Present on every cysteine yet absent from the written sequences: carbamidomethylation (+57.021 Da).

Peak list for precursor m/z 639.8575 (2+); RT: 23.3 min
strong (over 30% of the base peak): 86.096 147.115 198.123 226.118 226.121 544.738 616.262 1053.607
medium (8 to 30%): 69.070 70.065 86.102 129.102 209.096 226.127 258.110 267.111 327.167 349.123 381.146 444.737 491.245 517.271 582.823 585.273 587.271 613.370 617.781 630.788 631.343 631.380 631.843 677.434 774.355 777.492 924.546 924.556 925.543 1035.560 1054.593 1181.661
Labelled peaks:
immonium P	70.065
immonium L/I	86.096
y1-H2O+	129.102
y1+	147.115
a2+	198.123
b2-NH3+	209.096
b2+	226.118
int QE	258.110
a3+	327.167
y10-NH3++	582.823
b5-H2O+	585.273
precursor-NH3++	631.343
precursor-NH3++ iso1	631.843
y7+	777.492
y8+	924.556
y9+	1053.607
y10+	1181.661
Peptide call: PQEFTIVAFVK - confident, 99%
Mods: none
Intensity explained: 47%
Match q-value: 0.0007
From protein: Apolipoprotein B-100 (APOB, P04114)
Residues: 2049-2059
Observed mass: 1277.700 Da
Order not shown by the fragments: T5-V10

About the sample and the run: Source species: Homo sapiens. Recorded for this sample: run type: pooled QC; method: iterative MS/MS, 4 µl injection, HSA/immunoglobulin depleted. Digestion of the proteins employed trypsin. These are CID spectra.